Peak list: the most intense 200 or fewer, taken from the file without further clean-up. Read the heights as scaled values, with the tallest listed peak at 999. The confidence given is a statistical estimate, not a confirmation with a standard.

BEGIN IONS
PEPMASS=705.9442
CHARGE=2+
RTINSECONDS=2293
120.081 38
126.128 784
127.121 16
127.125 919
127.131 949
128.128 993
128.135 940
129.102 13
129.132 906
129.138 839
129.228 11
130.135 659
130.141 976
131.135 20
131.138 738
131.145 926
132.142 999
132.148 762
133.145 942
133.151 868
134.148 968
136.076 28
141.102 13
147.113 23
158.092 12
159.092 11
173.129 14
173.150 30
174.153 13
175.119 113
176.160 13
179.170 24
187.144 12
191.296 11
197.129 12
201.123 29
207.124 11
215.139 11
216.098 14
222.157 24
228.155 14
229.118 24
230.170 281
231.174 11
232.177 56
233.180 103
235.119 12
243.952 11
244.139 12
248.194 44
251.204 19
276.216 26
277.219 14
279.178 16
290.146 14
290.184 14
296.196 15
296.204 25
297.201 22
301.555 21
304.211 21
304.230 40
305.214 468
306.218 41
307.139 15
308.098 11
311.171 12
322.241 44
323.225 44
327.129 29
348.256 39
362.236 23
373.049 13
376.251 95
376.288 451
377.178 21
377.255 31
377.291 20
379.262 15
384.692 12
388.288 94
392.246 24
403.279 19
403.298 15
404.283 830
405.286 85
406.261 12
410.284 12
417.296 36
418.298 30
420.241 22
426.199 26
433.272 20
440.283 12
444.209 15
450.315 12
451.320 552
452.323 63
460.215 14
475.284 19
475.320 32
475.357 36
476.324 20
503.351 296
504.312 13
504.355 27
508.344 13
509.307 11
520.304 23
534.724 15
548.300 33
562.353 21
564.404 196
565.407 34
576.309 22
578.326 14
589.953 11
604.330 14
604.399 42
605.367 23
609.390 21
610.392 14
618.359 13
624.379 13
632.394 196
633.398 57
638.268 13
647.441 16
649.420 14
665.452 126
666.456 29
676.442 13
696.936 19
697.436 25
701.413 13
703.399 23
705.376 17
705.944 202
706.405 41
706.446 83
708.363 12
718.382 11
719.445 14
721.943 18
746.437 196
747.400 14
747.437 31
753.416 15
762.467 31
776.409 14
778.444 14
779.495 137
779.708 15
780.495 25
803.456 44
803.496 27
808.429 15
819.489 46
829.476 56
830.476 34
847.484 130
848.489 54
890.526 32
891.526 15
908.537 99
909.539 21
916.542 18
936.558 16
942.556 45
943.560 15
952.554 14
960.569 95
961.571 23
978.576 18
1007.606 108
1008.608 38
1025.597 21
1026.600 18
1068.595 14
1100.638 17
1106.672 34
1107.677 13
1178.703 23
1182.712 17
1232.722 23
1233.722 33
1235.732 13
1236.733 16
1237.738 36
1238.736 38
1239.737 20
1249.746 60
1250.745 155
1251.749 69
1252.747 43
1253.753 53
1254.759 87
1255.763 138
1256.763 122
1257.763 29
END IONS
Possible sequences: {"(tmtpro)-VVENTLK(tmtpro)": "99%"}
Chemical formula: C51[13C]14H113N11[15N]4O18; Monoisotopic mass: 1409.8739 Da; Precursor mass error: -0.0 ppm; Intensity explained: 84%; Backbone bonds with an ion: 6 of 6; Observed mass: 1409.874 Da; Residues whose order the peaks leave open: none
Fragment matches: reporter ion (126.128) | reporter ion (127.121) | reporter ion (127.125) | reporter ion (127.131) | reporter ion (128.128) | reporter ion (128.135) | reporter ion (129.132) | reporter ion (129.138) | reporter ion (130.135) | reporter ion (130.141) | reporter ion (131.135) | reporter ion (131.138) | reporter ion (131.145) | reporter ion (132.142) | reporter ion (132.148) | reporter ion (133.145) | reporter ion (133.151) | reporter ion (134.148) | int(TL-28) (187.144) | int(TL-18) (197.129) | int(VE-28) (201.123) | int(TL) (215.139) | int(NT) (216.098) | int(VE) (229.118) | intact tag (305.214) | intact tag M+1 (306.218) | a1 (376.288) | a1 M+1 (377.291) | b1 (404.283) | b1 M+1 (405.286) | int(VENT) (444.209) | y1 (451.320) | y1 M+1 (452.323) | a2 (475.357) | b2 (503.351) | b2 M+1 (504.355) | y2 (564.404) | y2 M+1 (565.407) | a3 (604.399) | b3 (632.394) | b3 M+1 (633.398) | y3-18 (647.441) | y3 (665.452) | y3 M+1 (666.456) | precursor-18(2+) (696.936) | precursor-17(2+) (697.436) | precursor(2+) (705.944) | precursor(2+) M+1 (706.446) | b4 (746.437) | b4 M+1 (747.437) | y4-17 (762.467) | y4 (779.495) | y4 M+1 (780.495) | a5 (819.489) | b5-18 (829.476) | b5-18 M+1 (830.476) | b5 (847.484) | b5 M+1 (848.489) | y5-18 (890.526) | y5-18 M+1 (891.526) | y5 (908.537) | y5 M+1 (909.539) | b6-18 (942.556) | b6-18 M+1 (943.560) | b6 (960.569) | b6 M+1 (961.571) | y6 (1007.606) | y6 M+1 (1008.608)

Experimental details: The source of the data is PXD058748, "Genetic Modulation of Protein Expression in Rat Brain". Species sampled: Rattus norvegicus. Digestion was done with trypsin. Fragmentation: HCD; instrument: Orbitrap Fusion.